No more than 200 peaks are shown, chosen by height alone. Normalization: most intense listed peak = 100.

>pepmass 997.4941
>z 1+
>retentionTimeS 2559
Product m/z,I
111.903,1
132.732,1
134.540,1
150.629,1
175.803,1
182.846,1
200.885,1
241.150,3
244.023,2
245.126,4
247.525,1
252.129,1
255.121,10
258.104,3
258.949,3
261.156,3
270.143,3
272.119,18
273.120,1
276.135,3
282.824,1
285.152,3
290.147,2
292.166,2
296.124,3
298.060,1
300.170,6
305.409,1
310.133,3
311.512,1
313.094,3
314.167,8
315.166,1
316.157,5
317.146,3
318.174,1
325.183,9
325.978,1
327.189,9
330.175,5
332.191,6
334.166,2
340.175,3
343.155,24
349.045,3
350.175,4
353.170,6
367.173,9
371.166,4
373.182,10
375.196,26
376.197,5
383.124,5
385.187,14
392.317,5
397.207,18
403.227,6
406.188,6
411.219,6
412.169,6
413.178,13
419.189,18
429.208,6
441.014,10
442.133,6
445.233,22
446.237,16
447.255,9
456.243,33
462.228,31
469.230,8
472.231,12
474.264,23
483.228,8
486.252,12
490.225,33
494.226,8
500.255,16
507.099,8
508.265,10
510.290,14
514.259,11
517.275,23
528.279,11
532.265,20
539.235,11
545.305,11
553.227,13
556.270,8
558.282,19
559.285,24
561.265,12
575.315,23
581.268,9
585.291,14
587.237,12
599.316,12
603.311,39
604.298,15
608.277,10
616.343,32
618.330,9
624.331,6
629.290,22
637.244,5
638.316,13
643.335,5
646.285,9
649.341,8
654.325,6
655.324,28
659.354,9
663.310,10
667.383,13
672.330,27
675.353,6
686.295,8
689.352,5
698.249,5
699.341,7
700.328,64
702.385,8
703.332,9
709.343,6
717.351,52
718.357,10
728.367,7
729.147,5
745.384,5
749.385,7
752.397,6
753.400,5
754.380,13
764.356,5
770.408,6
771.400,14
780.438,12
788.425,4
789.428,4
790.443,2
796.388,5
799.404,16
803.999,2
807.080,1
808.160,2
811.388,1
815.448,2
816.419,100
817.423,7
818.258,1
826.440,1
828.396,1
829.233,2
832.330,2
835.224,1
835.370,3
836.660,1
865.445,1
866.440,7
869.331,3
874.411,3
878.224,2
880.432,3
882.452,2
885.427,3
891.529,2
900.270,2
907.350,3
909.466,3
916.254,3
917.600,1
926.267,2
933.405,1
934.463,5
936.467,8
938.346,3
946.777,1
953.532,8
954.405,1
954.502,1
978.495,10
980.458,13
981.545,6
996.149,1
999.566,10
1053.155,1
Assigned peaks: 508.265 y(4) | 655.324 y(5) | 272.119 b(3) | 343.155 b(4) | 490.225 b(5) | 603.311 b(6) | 717.351 b(7) | 816.419 b(8) | 638.316 y(5)-17 | 709.343 y(6)-17 | 472.231 b(5)-18 | 585.291 b(6)-18 | 699.341 b(7)-18 | 700.328 b(7)-17 | 799.404 b(8)-17 | 315.166 a(4) | 462.228 a(5) | 575.315 a(6) | 689.352 a(7) | 788.425 a(8) | 980.458 prec-17 | 290.147 internal-AAF | 332.191 internal-AFL | 375.196 internal-FLN | 403.227 internal-AAFL | 419.189 internal-EAAF | 446.237 internal-AFLN | 474.264 internal-FLNV | 273.120 b(3)+i | 376.197 internal-FLN+i | 718.357 b(7)+i | 789.428 a(8)+i | 790.443 a(8)+2i | 817.423 b(8)+i
Ranked matches: {"AEAAFLNVY": "almost certain, 99%"}
Mods: none | Chemical formula: C47H68N10O14 | Monoisotopic mass: 996.4916 Da | Matched intensity: 39% | Cleavages seen: 6 of 8 | From protein: Homeobox protein cut-like 1 (CUX1, P39880) | Protein positions: 74-82 | Neutral mass: 996.487 Da

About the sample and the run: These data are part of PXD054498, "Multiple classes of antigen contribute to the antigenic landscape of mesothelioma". Species of origin: Homo sapiens. The study maps the HLA class I immunopeptidome of mesothelioma to find candidate vaccine antigens such as cancer-testis antigens, endogenous retrovirus peptides and modified peptides. This deposit holds four pleural effusion cell samples, one per patient with epithelioid mesothelioma, each analysed once; there is no control group. Pleural effusion cells lysed; HLA class I complexes immunoprecipitated with W6/32 on Protein A resin, eluted with 10% acetic acid, filtered through a 5 kDa cutoff; Evosep One Whisper 20 SPD, timsTOF Pro 2 DDA with iRT peptides. The peptides were measured without protease digestion. Instrument used: Bruker Daltonics timsTOF series.